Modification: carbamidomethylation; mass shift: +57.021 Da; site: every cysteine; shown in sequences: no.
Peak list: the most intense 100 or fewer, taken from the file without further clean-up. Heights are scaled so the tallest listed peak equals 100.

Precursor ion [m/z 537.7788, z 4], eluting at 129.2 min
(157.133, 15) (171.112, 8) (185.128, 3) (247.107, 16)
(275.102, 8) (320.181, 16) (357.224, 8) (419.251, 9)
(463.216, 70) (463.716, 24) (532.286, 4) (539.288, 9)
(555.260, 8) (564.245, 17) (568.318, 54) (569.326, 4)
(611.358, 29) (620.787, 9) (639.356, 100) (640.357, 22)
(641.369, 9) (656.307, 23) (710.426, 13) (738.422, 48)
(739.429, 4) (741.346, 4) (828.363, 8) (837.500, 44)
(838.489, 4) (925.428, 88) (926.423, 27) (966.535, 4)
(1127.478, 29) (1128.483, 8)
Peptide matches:
  RLSPNAVVAISDPSWENHR | 50%
  RISPNAVVAISDPSWENHR | 50%
The sequence fits with Ile and with Leu.
Precursor neutral mass: 2147.086 Da
Labelled peaks, taking the likeliest candidate:
157.133 → int(AI-CO)
171.112 → int(AV)
185.128 → int(AI)
320.181 → b6^2+
357.224 → b3
419.251 → b8^2+
463.216 → y7^2+
463.716 → y7^2+ 13C
555.260 → y4
564.245 → y9^2+
568.318 → b5
569.326 → b5 13C
611.358 → a6
620.787 → y10^2+
639.356 → b6
640.357 → b6 13C
656.307 → y11^2+
710.426 → a7
738.422 → b7
739.429 → b7 13C
741.346 → y5
828.363 → y6
837.500 → b8
925.428 → y7
926.423 → y7 13C
1127.478 → y9
1128.483 → y9 13C

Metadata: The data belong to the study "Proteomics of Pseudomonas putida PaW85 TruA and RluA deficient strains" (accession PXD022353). Taxon: Pseudomonas putida KT2440. Conditions of this sample: strain: PaW85 (KT2440 isogenic); material: whole cells; genotype: wild type; medium: M9 glucose + casamino acids; time: mid-log phase. enzyme=trypsin. The instrument used was LTQ Orbitrap XL.